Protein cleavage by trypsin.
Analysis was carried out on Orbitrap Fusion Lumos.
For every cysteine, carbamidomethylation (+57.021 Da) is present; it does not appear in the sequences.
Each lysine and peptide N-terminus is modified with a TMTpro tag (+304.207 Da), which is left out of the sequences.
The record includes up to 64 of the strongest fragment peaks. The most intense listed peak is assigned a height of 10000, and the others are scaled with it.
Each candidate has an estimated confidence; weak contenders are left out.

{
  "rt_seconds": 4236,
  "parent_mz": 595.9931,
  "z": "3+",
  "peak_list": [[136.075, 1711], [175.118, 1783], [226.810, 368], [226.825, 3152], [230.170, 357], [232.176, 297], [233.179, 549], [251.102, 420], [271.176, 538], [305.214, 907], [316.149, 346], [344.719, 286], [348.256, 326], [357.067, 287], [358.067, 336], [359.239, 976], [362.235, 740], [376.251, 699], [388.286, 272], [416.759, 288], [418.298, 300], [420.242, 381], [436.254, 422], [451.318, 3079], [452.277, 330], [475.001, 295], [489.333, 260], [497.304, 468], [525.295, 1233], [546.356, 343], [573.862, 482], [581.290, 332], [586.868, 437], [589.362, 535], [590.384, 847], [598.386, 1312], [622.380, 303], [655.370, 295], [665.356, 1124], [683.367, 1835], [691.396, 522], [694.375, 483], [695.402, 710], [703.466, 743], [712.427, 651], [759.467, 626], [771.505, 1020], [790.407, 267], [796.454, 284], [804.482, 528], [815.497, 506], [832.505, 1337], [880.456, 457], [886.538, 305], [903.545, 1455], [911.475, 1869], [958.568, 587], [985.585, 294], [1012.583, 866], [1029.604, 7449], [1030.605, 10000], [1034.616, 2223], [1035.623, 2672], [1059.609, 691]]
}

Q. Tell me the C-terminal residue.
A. Residue: lysine (K).

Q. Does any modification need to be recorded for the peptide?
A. Negative.

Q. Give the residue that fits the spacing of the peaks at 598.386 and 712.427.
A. The gap equals 114.041 and corresponds to asparagine (N), which has a residue mass of 114.043.

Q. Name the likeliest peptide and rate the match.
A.
1. GYASLDYNFK 99%

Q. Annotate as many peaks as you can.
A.
- 136.075: imm Y
- 305.214: intact tag
- 316.149: int SLD
- 362.235: b1
- 451.318: y1
- 497.304: a2
- 525.295: b2
- 598.386: y2
- 655.370: a4
- 665.356: b4-H2O
- 683.367: b4
- 695.402: y3-NH3
- 712.427: y3
- 796.454: b5
- 911.475: b6
Another precursor seems to contribute: ALTLEALR (2+, m/z 595.88): y1 175.118, y3 359.239, b2 489.333, b3 590.384, b4 703.466, y7 815.497, b5 832.505, b6 903.545